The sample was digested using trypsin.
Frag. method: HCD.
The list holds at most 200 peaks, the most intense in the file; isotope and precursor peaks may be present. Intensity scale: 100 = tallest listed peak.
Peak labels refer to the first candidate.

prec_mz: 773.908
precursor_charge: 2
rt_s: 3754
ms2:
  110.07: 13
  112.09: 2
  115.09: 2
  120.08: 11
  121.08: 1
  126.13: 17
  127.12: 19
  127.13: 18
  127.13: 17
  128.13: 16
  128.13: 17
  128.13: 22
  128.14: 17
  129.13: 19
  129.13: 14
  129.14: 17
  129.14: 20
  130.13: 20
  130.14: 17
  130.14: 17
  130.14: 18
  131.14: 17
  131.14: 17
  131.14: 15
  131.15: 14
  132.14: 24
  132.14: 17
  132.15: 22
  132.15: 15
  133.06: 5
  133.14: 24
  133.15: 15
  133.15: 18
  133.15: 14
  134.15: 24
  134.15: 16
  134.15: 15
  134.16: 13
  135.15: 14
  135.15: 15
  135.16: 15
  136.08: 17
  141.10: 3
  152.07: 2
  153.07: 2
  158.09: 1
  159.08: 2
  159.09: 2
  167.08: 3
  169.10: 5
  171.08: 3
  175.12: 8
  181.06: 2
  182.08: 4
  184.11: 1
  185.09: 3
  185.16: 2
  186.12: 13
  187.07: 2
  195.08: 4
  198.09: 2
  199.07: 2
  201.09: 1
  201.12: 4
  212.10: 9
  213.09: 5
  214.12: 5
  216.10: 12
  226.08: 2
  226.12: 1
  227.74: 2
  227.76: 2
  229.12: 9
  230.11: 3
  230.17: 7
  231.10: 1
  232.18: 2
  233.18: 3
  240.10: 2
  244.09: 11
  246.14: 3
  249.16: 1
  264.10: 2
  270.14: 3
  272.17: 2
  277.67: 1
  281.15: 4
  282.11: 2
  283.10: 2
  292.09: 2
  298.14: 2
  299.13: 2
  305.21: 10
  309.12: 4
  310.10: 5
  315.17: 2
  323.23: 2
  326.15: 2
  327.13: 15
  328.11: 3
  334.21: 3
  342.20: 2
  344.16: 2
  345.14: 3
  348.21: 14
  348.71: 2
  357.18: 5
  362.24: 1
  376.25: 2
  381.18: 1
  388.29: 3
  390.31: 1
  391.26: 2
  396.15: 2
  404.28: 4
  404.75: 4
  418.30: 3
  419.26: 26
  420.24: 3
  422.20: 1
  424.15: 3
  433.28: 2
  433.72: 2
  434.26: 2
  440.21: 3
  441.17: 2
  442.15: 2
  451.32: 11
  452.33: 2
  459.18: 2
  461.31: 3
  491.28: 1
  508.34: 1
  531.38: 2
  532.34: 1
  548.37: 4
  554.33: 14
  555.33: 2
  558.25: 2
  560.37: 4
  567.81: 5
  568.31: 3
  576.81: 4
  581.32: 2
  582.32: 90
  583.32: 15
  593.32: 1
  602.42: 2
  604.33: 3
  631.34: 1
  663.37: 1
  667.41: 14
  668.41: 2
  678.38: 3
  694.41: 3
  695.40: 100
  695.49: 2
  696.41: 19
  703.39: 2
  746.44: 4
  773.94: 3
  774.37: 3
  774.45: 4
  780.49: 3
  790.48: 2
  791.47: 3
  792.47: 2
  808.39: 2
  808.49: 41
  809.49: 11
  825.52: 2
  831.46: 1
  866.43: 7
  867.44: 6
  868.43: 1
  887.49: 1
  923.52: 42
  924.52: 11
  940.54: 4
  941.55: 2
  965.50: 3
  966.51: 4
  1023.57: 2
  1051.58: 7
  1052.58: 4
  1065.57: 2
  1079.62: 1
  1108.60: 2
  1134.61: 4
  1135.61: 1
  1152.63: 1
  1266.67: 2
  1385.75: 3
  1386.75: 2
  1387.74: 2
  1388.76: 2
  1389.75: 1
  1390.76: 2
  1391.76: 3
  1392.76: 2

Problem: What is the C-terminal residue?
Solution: Tyrosine, symbol Y.

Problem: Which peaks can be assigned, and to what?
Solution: 182.08 (y_1 +Y), 281.15 (y_2 +V), 419.26 (b_1 +[TMTpro]-N), 582.32 (b_2 +Y), 695.40 (b_3 +I), 808.49 (b_4 +L), 923.52 (b_5 +D), 1051.58 (b_6 +Q), 1152.63 (b_7 +T), 1266.67 (b_8 +N), 678.38 (b_3-NH3), 790.48 (b_4-H2O), 1134.61 (b_7-H2O), 391.26 (a_1), 554.33 (a_2), 667.41 (a_3), 780.49 (a_4), 186.12 (int NV-CO), 198.09 (int TN-H2O), 201.12 (int LD-CO), 212.10 (int QT-H2O), 214.12 (int NV), 216.10 (int TN), 229.12 (int LD), 230.11 (int QT), 244.09 (int DQ), 315.17 (int TNV), 326.15 (int QTN-H2O), 327.13 (int DQT-H2O), 342.20 (int ILD), 344.16 (int QTN), 345.14 (int DQT), 357.18 (int LDQ), 459.18 (int DQTN), 136.08 (immonium Y), 305.21 (whole tag), 126.13 (tag reporter), 127.12 (tag reporter), 127.13 (tag reporter), 127.13 (tag reporter), 128.13 (tag reporter), 128.13 (tag reporter), 128.13 (tag reporter), 128.14 (tag reporter), 129.13 (tag reporter), 129.13 (tag reporter), 129.14 (tag reporter), 129.14 (tag reporter), 130.13 (tag reporter), 130.14 (tag reporter), 130.14 (tag reporter), 130.14 (tag reporter), 131.14 (tag reporter), 131.14 (tag reporter), 131.14 (tag reporter), 131.15 (tag reporter), 132.14 (tag reporter), 132.14 (tag reporter), 132.15 (tag reporter), 132.15 (tag reporter), 133.14 (tag reporter), 133.15 (tag reporter), 133.15 (tag reporter), 133.15 (tag reporter), 134.15 (tag reporter), 134.15 (tag reporter), 134.15 (tag reporter), 134.16 (tag reporter), 135.15 (tag reporter), 135.15 (tag reporter), 135.16 (tag reporter), 555.33 (a_2 13C), 583.32 (b_2 13C), 668.41 (a_3 13C), 696.41 (b_3 13C), 809.49 (b_4 13C), 924.52 (b_5 13C), 1052.58 (b_6 13C), 1135.61 (b_7-H2O 13C)

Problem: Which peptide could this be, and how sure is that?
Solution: [TMTpro]-NYILDQTNVY
Match confidence: high

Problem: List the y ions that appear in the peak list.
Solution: y1 and y2.

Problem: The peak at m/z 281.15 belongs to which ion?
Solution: m/z 281.15 is identified as y_2, representing the last 2 residues (VY), charge 1+.